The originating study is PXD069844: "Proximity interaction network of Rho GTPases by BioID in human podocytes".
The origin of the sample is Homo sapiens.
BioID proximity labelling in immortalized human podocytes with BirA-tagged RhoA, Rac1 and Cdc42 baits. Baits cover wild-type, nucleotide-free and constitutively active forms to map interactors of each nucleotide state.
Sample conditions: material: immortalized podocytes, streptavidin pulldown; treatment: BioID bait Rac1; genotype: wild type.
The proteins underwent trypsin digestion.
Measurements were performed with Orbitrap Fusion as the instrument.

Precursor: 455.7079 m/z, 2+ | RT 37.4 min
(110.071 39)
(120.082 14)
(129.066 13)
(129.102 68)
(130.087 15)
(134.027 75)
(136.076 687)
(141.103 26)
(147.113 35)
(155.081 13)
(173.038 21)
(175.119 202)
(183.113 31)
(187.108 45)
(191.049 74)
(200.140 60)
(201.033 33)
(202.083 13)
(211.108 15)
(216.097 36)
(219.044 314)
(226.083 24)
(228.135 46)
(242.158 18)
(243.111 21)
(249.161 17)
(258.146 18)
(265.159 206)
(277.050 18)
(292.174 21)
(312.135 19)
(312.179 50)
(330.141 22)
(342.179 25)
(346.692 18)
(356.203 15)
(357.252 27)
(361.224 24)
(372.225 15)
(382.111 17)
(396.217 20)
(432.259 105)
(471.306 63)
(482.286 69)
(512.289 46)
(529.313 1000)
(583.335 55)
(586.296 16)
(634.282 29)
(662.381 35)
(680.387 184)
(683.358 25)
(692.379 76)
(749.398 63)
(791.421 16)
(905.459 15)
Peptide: C(cm)GYPAK(cm)R (confidence 75%) / something else (confidence 25%)
Annotated peaks: 134.027 (a1), 136.076 (imm. Y), 175.119 (y1), 191.049 (a2), 201.033 (b2-H2O), 219.044 (b2), 258.146 (int(AK(cm))), 265.159 (y4 2+), 346.692 (y5 2+), 361.224 (y2), 382.111 (b3), 432.259 (y3), 512.289 (y4-NH3), 529.313 (y4), 692.379 (y5), 749.398 (y6)